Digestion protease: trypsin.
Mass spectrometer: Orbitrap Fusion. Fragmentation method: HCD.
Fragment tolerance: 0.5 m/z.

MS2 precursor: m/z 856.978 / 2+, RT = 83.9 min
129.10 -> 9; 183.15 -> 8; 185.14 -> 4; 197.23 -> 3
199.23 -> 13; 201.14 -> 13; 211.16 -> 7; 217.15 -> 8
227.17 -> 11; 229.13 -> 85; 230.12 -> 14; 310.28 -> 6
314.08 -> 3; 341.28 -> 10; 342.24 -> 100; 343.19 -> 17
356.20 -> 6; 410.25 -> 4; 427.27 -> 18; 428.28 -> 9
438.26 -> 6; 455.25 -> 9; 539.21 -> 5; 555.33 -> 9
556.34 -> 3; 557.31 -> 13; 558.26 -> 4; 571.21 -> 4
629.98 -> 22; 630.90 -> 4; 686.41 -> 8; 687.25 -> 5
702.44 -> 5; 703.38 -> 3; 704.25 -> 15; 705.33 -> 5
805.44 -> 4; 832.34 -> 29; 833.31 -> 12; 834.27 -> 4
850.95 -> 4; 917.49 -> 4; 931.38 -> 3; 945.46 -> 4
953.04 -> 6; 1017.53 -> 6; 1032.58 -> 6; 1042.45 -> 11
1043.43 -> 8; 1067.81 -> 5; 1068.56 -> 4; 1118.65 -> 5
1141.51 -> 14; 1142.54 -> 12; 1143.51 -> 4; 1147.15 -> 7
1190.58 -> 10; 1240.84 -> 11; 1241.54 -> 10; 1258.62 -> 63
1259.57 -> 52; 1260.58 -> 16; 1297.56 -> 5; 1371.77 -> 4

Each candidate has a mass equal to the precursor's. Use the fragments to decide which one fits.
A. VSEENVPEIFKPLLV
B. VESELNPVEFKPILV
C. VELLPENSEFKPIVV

Answer: C
Matching b and y ions: 0 for A, 2 for B and 12 for C.

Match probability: 0.99
Matched peaks:
342.24 b3
229.13 b2
1258.62 y11
1259.57 y11 13C
629.98 y11^2
427.27 y4
1141.51 b10-17
201.14 a2
1142.54 b10-17 13C
1241.54 y11-17
455.25 b4
555.33 y5
686.41 y12^2
217.15 y2
211.16 b2-18
1032.58 y9
438.26 b4-17
702.44 y6
1371.77 y12
410.25 y4-17
314.08 a3
556.34 y5 13C